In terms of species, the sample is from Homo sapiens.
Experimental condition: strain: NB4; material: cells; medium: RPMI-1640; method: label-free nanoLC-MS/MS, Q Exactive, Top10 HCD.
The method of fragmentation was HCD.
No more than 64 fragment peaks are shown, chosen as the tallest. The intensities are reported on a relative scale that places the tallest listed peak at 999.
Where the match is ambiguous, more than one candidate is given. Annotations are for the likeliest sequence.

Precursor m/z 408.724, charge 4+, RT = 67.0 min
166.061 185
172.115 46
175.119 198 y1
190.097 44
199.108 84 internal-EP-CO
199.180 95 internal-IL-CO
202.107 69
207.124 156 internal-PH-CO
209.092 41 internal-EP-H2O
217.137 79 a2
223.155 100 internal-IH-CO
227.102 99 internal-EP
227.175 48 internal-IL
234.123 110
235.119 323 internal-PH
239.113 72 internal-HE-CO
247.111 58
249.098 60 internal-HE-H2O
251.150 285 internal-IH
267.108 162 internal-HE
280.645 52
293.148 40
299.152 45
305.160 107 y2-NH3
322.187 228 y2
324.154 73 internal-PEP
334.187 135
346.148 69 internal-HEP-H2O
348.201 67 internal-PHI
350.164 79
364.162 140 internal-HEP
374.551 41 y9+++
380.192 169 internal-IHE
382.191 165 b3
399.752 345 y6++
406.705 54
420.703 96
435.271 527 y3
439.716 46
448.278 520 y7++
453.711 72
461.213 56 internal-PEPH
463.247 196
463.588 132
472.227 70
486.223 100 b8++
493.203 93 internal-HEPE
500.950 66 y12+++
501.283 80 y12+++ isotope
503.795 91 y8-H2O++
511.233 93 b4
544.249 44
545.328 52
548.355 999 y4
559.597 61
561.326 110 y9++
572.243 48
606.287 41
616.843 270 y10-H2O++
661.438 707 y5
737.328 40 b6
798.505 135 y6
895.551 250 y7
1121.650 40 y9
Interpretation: MIHEPEPHILLFR, probability 99%
PTMs: none; Bond coverage: 10 of 12; Order not fixed by the main ion series: I2-H3, P5-E6